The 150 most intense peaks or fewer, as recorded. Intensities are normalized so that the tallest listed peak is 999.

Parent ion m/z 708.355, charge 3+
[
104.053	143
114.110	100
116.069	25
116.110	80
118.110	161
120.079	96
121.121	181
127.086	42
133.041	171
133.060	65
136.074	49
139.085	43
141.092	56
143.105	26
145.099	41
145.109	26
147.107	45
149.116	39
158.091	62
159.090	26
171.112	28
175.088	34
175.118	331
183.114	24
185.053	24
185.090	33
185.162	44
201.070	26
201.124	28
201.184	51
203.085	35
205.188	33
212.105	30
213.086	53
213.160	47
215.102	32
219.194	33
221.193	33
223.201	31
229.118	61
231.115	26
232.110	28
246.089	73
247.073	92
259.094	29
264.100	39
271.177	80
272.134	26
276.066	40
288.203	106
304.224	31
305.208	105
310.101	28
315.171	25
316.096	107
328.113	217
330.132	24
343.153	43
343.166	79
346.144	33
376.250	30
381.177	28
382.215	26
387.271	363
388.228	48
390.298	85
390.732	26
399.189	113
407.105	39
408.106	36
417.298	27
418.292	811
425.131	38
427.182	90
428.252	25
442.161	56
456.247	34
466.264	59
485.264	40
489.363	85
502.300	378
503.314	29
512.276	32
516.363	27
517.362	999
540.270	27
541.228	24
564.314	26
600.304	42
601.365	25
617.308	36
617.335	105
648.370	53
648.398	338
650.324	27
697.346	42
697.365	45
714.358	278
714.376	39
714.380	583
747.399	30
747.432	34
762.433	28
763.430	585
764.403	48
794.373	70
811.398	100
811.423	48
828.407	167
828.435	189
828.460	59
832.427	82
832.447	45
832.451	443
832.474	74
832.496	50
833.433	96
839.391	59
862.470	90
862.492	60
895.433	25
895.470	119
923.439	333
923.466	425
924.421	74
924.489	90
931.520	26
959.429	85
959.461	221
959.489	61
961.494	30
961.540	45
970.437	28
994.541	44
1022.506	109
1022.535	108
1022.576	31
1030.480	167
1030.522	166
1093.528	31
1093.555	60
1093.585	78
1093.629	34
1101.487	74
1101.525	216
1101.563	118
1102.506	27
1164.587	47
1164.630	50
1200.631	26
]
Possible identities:
1. [iTRAQ8plex]-LVMDC[Carbamidomethyl]VAAMNPDDVLR (very high)
Monoisotopic mass: 2122.0528 Da
Bond coverage: 15 of 15
Source protein: 3'(2'),5'-bisphosphate nucleotidase 1 (BPNT1, M3XEI7)
Position in protein: 217-232
Residues the ladder does not order: none
Fragment assignments: 175.118 is y1; 288.203 is y2; 387.271 is y3; 502.300 is y4; 617.335 is y5; 714.376 is y6; 828.407 is y7; 959.461 is y8; 1030.480 is y9; 1101.525 is y10; 418.292 is b1; 517.362 is b2; 648.398 is b3; 763.430 is b4; 923.466 is b5; 1022.535 is b6; 1093.555 is b7; 1164.587 is b8; 158.091 is y1-NH3; 271.177 is y2-NH3; 485.264 is y4-NH3; 600.304 is y5-NH3; 697.346 is y6-NH3; 811.398 is y7-NH3; 390.298 is a1; 489.363 is a2; 895.470 is a5; 171.112 is VA internal; 175.088 is AM-CO internal; 185.090 is PD-CO internal; 203.085 is AM internal; 213.086 is PD internal; 213.160 is VL internal; 215.102 is DV internal; 231.115 is VM internal; 246.089 is MN internal; 247.073 is MD internal; 276.066 is DC[Carbamidomethyl] internal; 328.113 is PDD internal; 346.144 is VMD internal; 407.105 is MDC[Carbamidomethyl] internal; 427.182 is PDDV internal; 104.053 is M immonium; 133.041 is C(cam) immonium; 114.110 is reporter ion; 116.110 is reporter ion; 118.110 is reporter ion; 121.121 is reporter ion

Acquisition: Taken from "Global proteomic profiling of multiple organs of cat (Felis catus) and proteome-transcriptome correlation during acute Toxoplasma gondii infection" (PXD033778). Species sampled: Felis catus. The sample: time: 7 days post-infection. Proteolysis was carried out with trypsin. The peptides were measured on TripleTOF 5600.